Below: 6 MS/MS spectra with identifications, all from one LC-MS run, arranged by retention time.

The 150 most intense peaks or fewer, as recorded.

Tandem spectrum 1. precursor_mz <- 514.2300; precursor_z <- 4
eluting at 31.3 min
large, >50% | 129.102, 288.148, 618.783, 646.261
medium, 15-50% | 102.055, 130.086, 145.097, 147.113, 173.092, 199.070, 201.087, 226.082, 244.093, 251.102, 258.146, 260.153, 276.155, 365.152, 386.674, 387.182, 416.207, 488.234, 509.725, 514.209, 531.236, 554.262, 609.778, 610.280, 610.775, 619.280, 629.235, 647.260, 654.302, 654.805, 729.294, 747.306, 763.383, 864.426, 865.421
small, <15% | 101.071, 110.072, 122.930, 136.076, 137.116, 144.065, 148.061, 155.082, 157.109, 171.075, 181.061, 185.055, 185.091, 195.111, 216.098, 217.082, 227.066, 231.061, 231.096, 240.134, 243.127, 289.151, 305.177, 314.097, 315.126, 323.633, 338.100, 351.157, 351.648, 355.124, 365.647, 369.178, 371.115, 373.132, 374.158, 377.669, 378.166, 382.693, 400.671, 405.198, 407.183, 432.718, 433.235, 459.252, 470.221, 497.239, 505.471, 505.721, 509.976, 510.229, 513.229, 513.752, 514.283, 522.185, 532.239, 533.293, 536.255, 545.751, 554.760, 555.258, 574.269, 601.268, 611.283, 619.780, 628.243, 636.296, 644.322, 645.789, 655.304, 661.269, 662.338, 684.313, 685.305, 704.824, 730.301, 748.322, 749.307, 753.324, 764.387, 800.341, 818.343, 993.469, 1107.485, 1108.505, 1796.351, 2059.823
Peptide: RMQN(deam)DTAENETTEKEEK (confidence 95%)
Mods: deamidation on N4
Source protein: Caldesmon (CALD1, Q05682)
Protein positions: 136-152
Taxon: Homo sapiens
Neutral mass: 2052.891 Da
Fragment annotation: 101.071 (imm(Q)), 102.055 (imm(E)), 129.102 (y_1-H2O), 130.086 (y_1-NH3), 145.097 (internal TA-CO), 147.113 (y_1), 155.082 (internal TA-H2O), 173.092 (internal TA), 199.070 (internal DT-H2O), 201.087 (internal AE), 216.098 (internal QN(deam)-CO), 217.082 (internal DT), 231.061 (internal N(deam)D), 231.096 (internal ET), 244.093 (internal QN(deam)), 258.146 (y_2-H2O), 260.153 (a_2), 276.155 (y_2), 288.148 (b_2), 289.151 (b_2 13C), 323.633 (b_5++), 365.152 (b_6-H2O++), 365.647 (b_6-NH3++), 374.158 (b_6++), 400.671 (b_7-H2O++), 405.198 (y_3), 416.207 (b_3), 432.718 (y_7++), 470.221 (y_12+++), 488.234 (y_8-H2O++), 497.239 (y_8++), 509.725 (p-H2O++++), 509.976 (p-NH3++++), 510.229 (p-NH3++++ 13C), 531.236 (b_4), 532.239 (b_4 13C), 533.293 (y_4), 545.751 (y_9-NH3++), 554.262 (y_9++), 554.760 (y_9++ 13C), 555.258 (y_9++ 13C2), 609.778 (y_10-H2O++), 610.280 (y_10-H2O++ 13C), 618.783 (y_10++), 619.280 (y_10++ 13C), 619.780 (y_10++ 13C2), 629.235 (b_5-NH3), 644.322 (y_5-H2O), 645.789 (y_11-NH3++), 646.261 (b_5), 647.260 (b_5 13C), 654.302 (y_11++), 654.805 (y_11++ 13C), 655.304 (y_11++ 13C2), 662.338 (y_5), 685.305 (p+++), 704.824 (y_12++), 729.294 (b_6-H2O), 730.301 (b_6-H2O 13C), 747.306 (b_6), 763.383 (y_6), 764.387 (y_6 13C), 800.341 (b_7-H2O), 818.343 (b_7), 864.426 (y_7), 865.421 (y_7 13C), 993.469 (y_8)

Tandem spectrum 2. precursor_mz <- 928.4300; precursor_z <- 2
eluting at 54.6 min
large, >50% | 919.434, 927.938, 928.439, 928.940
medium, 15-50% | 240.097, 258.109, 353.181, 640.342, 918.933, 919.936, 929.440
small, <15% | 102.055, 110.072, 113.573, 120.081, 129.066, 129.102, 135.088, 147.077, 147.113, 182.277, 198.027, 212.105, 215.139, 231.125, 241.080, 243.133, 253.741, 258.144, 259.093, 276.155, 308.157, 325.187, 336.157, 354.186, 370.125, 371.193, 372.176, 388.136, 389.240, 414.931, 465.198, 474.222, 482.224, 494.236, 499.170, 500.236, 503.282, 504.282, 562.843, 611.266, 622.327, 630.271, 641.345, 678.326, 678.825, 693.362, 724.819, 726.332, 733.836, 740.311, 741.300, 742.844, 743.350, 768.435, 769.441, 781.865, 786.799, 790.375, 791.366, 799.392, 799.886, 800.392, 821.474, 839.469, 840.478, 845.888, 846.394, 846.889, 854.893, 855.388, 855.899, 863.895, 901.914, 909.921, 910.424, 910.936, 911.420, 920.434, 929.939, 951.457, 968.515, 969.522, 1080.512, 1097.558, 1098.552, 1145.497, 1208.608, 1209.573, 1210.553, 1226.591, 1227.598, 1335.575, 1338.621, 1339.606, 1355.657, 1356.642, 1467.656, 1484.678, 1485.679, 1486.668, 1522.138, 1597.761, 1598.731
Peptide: EQLEEEEEAKHNLEK picked at isotope +1 (confidence 90%)
Mods: none
Source protein: Myosin-9 (MYH9, P35579)
Protein positions: 1343-1357
Taxon: Homo sapiens
Neutral mass: 1854.845 Da (M+1 peak)
Fragment annotation: 102.055 (a_1), 110.072 (imm(H)), 129.102 (y_1-H2O), 147.113 (y_1), 215.139 (internal LE-CO), 240.097 (b_2-H2O), 241.080 (b_2-NH3), 243.133 (internal LE), 258.109 (b_2), 258.144 (y_2-H2O), 259.093 (internal EE), 276.155 (y_2), 353.181 (b_3-H2O), 354.186 (b_3-H2O 13C), 370.125 (internal EEE-H2O), 371.193 (b_3), 372.176 (internal LEE), 388.136 (internal EEE), 389.240 (y_3), 482.224 (b_4-H2O), 494.236 (internal HNLE), 500.236 (b_4), 503.282 (y_4), 504.282 (y_4 13C), 611.266 (b_5-H2O), 622.327 (y_5-H2O), 640.342 (y_5), 641.345 (y_5 13C), 678.326 (y_11++), 678.825 (y_11++ 13C), 724.819 (b_12-H2O++), 740.311 (b_6-H2O), 741.300 (b_6-NH3), 742.844 (y_12++), 743.350 (y_12++ 13C), 768.435 (y_6), 769.441 (y_6 13C), 790.375 (b_13++), 799.392 (y_13++), 821.474 (y_7-H2O), 839.469 (y_7), 840.478 (y_7 13C), 845.888 (b_14-H2O++), 846.394 (b_14-H2O++ 13C), 846.889 (b_14-H2O++ 13C2), 854.893 (b_14++), 855.388 (b_14++ 13C), 918.933 (p-H2O++), 919.434 (p-H2O++ 13C), 919.936 (p-H2O++ 13C2), 920.434 (p-H2O++ 13C3), 927.938 (p++), 928.439 (p++ 13C), 928.940 (p++ 13C2), 929.440 (p++ 13C3), 968.515 (y_8), 969.522 (y_8 13C), 1097.558 (y_9), 1098.552 (y_9 13C), 1208.608 (y_10-H2O), 1209.573 (y_10-NH3), 1226.591 (y_10), 1227.598 (y_10 13C), 1335.575 (b_11-NH3), 1338.621 (y_11-NH3), 1355.657 (y_11), 1467.656 (y_12-NH3), 1484.678 (y_12), 1485.679 (y_12 13C), 1597.761 (y_13)

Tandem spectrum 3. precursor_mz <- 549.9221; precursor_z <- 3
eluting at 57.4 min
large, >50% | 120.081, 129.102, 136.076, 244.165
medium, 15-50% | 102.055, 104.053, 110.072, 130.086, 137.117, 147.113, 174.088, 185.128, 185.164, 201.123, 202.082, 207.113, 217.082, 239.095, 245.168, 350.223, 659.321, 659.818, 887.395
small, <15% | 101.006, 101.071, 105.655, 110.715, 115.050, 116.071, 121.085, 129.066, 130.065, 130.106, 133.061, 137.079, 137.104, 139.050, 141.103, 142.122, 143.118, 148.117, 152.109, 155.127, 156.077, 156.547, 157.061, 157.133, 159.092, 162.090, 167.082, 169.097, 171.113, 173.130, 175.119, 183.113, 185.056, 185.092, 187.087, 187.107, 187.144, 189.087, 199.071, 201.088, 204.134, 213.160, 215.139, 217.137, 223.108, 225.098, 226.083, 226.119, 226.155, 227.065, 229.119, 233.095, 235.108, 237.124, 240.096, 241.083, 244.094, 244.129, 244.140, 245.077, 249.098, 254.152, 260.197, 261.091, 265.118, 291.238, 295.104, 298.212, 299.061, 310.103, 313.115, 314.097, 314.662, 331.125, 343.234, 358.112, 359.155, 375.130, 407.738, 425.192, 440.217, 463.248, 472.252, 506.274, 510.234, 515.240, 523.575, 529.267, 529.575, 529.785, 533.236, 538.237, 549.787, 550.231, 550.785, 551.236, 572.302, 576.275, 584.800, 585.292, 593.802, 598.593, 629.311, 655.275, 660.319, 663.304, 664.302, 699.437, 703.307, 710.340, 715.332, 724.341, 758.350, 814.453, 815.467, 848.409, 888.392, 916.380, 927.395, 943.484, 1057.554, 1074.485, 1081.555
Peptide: NSEMENEN(deam)DKIVPK (confidence 95%)
Mods: deamidation on N8
Source protein: DCC-interacting protein 13-beta (APPL2, Q8NEU8)
Protein positions: 419-432
Taxon: Homo sapiens
Neutral mass: 1646.744 Da
Fragment annotation: 102.055 (imm(E)), 104.053 (imm(M)), 129.102 (y_1-H2O), 130.086 (y_1-NH3), 130.106 (y_1-H2O 13C), 147.113 (y_1), 148.117 (y_1 13C), 174.088 (a_2), 185.056 (b_2-NH3), 202.082 (b_2), 226.155 (y_2-H2O), 244.165 (y_2), 245.168 (y_2 13C), 313.115 (b_3-H2O), 314.097 (b_3-NH3), 331.125 (b_3), 343.234 (y_3), 350.223 (y_6++), 359.155 (internal N(deam)DK), 407.738 (y_7++), 463.248 (y_8-H2O++), 584.800 (y_10-H2O++), 585.292 (y_10-NH3++), 593.802 (y_10++), 659.321 (y_11++), 659.818 (y_11++ 13C), 660.319 (y_11++ 13C2), 699.437 (y_6), 715.332 (y_12-NH3++), 758.350 (y_13-H2O++), 1057.554 (y_9)

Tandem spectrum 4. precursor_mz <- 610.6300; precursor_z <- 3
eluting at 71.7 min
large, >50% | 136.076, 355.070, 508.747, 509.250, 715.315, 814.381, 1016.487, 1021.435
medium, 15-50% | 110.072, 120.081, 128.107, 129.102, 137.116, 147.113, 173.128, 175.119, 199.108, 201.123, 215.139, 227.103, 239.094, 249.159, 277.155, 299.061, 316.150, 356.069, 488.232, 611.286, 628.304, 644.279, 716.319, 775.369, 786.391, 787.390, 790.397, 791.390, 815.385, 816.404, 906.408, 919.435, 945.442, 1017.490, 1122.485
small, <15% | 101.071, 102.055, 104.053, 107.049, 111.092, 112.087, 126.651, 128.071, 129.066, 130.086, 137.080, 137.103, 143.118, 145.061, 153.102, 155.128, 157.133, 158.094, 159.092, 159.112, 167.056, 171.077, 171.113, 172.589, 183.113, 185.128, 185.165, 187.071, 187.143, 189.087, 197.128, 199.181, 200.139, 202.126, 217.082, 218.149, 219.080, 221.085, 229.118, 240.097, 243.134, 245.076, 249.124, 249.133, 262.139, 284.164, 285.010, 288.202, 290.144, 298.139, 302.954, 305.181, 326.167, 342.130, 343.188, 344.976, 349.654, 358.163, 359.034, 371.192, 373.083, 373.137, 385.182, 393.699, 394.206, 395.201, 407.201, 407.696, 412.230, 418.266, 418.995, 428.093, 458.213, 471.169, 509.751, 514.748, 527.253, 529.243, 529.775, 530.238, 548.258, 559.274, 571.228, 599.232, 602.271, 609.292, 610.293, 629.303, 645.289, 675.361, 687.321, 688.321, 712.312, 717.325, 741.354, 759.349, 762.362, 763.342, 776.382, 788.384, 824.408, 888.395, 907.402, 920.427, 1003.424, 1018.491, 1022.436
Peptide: WRN(deam)GEAVPEDEQISAK (confidence 99%)
Mods: deamidation on N3
Source protein: Kinesin heavy chain isoform 5C (KIF5C, O60282)
Protein positions: 370-385
Taxon: Homo sapiens
Neutral mass: 1828.868 Da
Fragment annotation: 101.071 (imm(Q)), 102.055 (imm(E)), 112.087 (imm(R-NH3)), 129.102 (y_1-H2O), 130.086 (y_1-NH3), 147.113 (y_1), 159.092 (imm(W)), 200.139 (y_2-H2O), 201.123 (y_2-NH3), 202.126 (y_2-NH3 13C), 218.149 (y_2), 305.181 (y_3), 342.130 (internal PED), 343.188 (b_2), 358.163 (b_6++), 371.192 (internal EQI), 373.137 (internal DEQ), 407.696 (b_7++), 418.266 (y_4), 458.213 (b_3), 471.169 (internal PEDE), 508.747 (y_9++), 509.250 (y_9++ 13C), 509.751 (y_9++ 13C2), 599.232 (internal PEDEQ), 644.279 (b_5), 675.361 (y_6), 687.321 (a_6), 688.321 (a_6 13C), 712.312 (internal PEDEQI), 715.315 (b_6), 716.319 (b_6 13C), 717.325 (b_6 13C2), 763.342 (b_13++), 786.391 (a_7), 787.390 (a_7 13C), 790.397 (y_7), 814.381 (b_7), 815.385 (b_7 13C), 919.435 (y_8), 1016.487 (y_9), 1017.490 (y_9 13C), 1018.491 (y_9 13C2)

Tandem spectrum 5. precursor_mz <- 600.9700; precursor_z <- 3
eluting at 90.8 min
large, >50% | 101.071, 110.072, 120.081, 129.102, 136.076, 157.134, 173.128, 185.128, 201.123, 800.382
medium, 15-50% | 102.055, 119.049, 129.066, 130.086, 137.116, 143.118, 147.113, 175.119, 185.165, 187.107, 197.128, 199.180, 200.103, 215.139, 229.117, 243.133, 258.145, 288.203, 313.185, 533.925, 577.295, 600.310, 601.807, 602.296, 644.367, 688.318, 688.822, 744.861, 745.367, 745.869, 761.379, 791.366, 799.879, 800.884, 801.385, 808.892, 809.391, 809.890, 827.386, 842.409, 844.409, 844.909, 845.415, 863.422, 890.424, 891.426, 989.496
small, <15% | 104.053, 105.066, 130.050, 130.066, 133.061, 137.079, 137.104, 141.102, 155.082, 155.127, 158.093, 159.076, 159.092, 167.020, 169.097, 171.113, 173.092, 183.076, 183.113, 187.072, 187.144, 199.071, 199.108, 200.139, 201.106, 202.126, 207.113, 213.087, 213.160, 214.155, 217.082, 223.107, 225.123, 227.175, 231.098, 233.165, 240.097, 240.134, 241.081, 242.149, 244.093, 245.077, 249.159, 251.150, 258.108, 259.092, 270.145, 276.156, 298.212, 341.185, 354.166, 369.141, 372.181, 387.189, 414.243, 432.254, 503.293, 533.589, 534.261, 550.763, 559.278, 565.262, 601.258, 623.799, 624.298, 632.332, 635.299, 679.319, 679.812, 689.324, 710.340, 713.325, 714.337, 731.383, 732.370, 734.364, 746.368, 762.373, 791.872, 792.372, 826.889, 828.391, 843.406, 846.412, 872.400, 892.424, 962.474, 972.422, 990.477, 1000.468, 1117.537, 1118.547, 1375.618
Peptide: IAQLEEQVEQ(deam)EAREK (confidence 99%)
Mods: deamidation on Q10
Source protein: Myosin-11 (MYH11, P35749)
Protein positions: 1823-1837
Taxon: Homo sapiens
Neutral mass: 1799.888 Da
Fragment annotation: 101.071 (imm(Q)), 102.055 (imm(E)), 129.102 (y_1-H2O), 130.066 (y_2-NH3++), 130.086 (y_1-NH3), 147.113 (y_1), 157.134 (a_2), 185.128 (b_2), 258.145 (y_2-H2O), 276.156 (y_2), 313.185 (b_3), 414.243 (y_3-H2O), 432.254 (y_3), 503.293 (y_4), 550.763 (y_9-NH3++), 559.278 (y_9++), 623.799 (y_10++), 624.298 (y_10++ 13C), 632.332 (y_5), 679.319 (y_11-H2O++), 679.812 (y_11-NH3++), 688.318 (y_11++), 688.822 (y_11++ 13C), 689.324 (y_11++ 13C2), 744.861 (y_12++), 745.367 (y_12++ 13C), 745.869 (y_12++ 13C2), 746.368 (y_12++ 13C3), 761.379 (y_6), 799.879 (y_13-H2O++), 800.382 (y_13-NH3++), 800.884 (y_13-NH3++ 13C), 801.385 (y_13-NH3++ 13C2), 808.892 (y_13++), 809.391 (y_13++ 13C), 809.890 (y_13++ 13C2), 844.409 (y_14++), 844.909 (y_14++ 13C), 845.415 (y_14++ 13C2), 872.400 (y_7-H2O), 890.424 (y_7), 891.426 (y_7 13C), 892.424 (y_7 13C2), 989.496 (y_8), 1117.537 (y_9), 1375.618 (y_11)

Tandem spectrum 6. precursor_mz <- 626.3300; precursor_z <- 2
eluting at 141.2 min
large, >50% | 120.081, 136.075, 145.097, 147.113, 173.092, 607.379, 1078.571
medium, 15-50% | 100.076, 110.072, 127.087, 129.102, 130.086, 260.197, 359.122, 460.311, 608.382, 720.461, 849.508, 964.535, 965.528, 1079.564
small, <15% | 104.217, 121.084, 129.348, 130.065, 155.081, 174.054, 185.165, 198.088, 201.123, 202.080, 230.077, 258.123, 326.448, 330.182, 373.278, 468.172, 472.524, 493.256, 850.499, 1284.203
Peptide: ATNDEIFSILK picked at isotope +1 (confidence 85%)
Mods: none
Source protein: Nuclear cap-binding protein subunit 1 (NCBP1, Q09161)
Protein positions: 512-522
Taxon: Homo sapiens
Neutral mass: 1250.645 Da (M+1 peak)
Fragment annotation: 120.081 (imm(F)), 121.084 (imm(F) 13C), 129.102 (y_1-H2O), 130.086 (y_1-NH3), 145.097 (a_2), 147.113 (y_1), 155.081 (b_2-H2O), 173.092 (b_2), 201.123 (internal SI), 202.080 (internal ND-CO), 230.077 (internal ND), 260.197 (y_2), 373.278 (y_3), 460.311 (y_4), 607.379 (y_5), 608.382 (y_5 13C), 720.461 (y_6), 849.508 (y_7), 964.535 (y_8), 1078.571 (y_9)

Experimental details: The sample originates from Homo sapiens. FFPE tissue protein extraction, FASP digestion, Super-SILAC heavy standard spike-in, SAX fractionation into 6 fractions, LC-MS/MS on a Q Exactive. Sample conditions: material: prostate tissue, FFPE radical prostatectomy; method: Super-SILAC spike-in standard, Q Exactive; extract: whole cell protein extract, FASP digest, SAX fractionation. Digestion was done with trypsin. Peptide fragmentation: HCD.